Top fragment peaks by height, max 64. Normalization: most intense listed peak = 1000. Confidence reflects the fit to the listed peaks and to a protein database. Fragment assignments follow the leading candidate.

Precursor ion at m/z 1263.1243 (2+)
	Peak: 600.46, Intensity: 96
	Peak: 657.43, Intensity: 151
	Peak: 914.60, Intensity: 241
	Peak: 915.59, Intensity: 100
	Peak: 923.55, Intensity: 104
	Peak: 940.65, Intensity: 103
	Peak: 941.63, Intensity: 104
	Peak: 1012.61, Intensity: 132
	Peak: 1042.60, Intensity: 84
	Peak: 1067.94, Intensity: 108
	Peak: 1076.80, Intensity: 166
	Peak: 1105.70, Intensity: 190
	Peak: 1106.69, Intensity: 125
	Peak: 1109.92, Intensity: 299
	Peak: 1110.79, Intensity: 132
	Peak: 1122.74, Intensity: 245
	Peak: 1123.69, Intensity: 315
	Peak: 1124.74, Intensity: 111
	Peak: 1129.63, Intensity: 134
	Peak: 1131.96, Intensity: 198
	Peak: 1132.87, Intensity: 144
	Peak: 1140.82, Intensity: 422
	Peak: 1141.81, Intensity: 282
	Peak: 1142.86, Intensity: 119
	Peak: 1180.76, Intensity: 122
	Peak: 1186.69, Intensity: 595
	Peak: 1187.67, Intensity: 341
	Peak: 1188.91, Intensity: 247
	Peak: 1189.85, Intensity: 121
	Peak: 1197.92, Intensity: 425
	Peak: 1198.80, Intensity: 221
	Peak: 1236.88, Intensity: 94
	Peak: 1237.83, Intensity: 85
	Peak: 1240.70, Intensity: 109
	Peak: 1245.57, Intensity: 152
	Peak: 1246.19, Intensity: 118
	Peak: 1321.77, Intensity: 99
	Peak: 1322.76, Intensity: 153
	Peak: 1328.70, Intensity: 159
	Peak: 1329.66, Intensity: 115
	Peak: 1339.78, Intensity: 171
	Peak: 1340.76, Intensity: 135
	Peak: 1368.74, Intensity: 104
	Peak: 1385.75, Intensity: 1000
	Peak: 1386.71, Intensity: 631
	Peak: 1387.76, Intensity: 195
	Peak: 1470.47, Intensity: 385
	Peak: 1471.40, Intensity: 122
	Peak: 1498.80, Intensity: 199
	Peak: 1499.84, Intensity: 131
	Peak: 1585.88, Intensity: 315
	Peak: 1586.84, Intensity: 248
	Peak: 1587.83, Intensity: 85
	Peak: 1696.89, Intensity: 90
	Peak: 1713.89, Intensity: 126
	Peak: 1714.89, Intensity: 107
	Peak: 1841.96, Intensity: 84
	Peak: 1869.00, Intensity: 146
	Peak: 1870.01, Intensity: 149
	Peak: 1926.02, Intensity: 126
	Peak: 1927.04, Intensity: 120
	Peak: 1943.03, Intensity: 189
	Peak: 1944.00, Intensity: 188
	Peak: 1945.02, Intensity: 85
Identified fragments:
600.46	y6+
657.43	y7+
914.60	y9+
1042.60	y10+
1129.63	y11+
1186.69	y12+
1328.70	y14+
1385.75	y15+
1498.80	y16+
1585.88	y17+
1713.89	y18+
1841.96	y19+
1943.03	y20+
940.65	b8+
1339.78	b13+
1869.00	b18+
1926.02	b19+
1197.92	b24++
1368.74	y15-NH3+
1696.89	y18-NH3+
923.55	b8-NH3+
1122.74	b10-H2O+
1123.69	b10-NH3+
1180.76	b11-NH3+
1321.77	b13-H2O+
1322.76	b13-NH3+
1140.82	b10+ or b23++
1240.70	y13-NH3+ or a12+
915.59	y9+ iso1
1124.74	b10-NH3+ iso1
1187.67	y12+ iso1
1329.66	y14+ iso1
1340.76	b13+ iso1
1386.71	y15+ iso1
1499.84	y16+ iso1
1586.84	y17+ iso1
1714.89	y18+ iso1
1870.01	b18+ iso1
1927.04	b19+ iso1
1944.00	y20+ iso1
Peptide matches:
1. NQNLLTQQSIGAAGSQKEGPEGANL	99%
Precursor error: -7.0 ppm | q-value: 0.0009 | Observed mass: 2524.234 Da | Stretches of unproven order: N1-L5, K17-E18, P20-N24

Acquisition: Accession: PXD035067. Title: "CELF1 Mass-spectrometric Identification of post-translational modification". Organism of origin: Homo sapiens. The sample: strain: MCF-10A; material: cells, GFP-CELF1 immunoprecipitate gel band; genotype: overexpression of GFP-tagged wild-type CELF1; extract: chymotrypsin digest. Enzyme used for proteolysis: chymotrypsin. Instrument: Orbitrap Fusion Lumos, CID. Fragment tolerance: 0.5 m/z.